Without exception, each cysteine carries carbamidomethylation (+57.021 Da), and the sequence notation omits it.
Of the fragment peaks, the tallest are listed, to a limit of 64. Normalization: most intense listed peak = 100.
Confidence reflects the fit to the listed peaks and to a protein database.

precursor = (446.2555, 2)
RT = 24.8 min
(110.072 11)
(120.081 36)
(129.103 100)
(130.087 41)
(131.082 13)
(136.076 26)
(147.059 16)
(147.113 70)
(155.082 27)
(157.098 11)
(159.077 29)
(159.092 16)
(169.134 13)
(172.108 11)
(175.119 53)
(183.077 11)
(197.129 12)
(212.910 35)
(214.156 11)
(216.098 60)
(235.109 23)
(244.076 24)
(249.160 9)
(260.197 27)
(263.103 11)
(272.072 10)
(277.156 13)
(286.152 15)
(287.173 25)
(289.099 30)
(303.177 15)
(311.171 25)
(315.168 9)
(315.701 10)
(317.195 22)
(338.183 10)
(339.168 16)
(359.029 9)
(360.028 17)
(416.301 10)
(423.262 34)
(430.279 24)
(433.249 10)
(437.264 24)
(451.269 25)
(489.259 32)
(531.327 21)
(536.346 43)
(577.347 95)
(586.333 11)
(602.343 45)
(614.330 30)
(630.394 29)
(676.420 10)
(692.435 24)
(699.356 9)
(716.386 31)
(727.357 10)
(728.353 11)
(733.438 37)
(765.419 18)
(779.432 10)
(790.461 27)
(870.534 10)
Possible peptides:
  TGGVFLAAR 0.75
  TGGVFIAAR 0.20
Interpreted peaks for the leading candidate: 577.347 [y5]; 216.098 [b3]; 175.119 [y1]; 733.438 [y7]; 120.081 [imm F]; 159.077 [b2]; 790.461 [y8]; 287.173 [a4]; 430.279 [y4]; 317.195 [y3]; 131.082 [a2]; 676.420 [y6]; 315.168 [b4]

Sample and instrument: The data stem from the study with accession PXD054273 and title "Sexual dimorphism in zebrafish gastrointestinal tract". The sample was taken from Danio rerio. Label-free proteomics of the zebrafish gastrointestinal tract to identify proteins underlying sexual dimorphism in digestion, absorption and drug metabolism. The sample: material: gastrointestinal tract. The enzyme used for digestion was trypsin. Fragmentation was carried out by HCD, with Q Exactive HF as the instrument.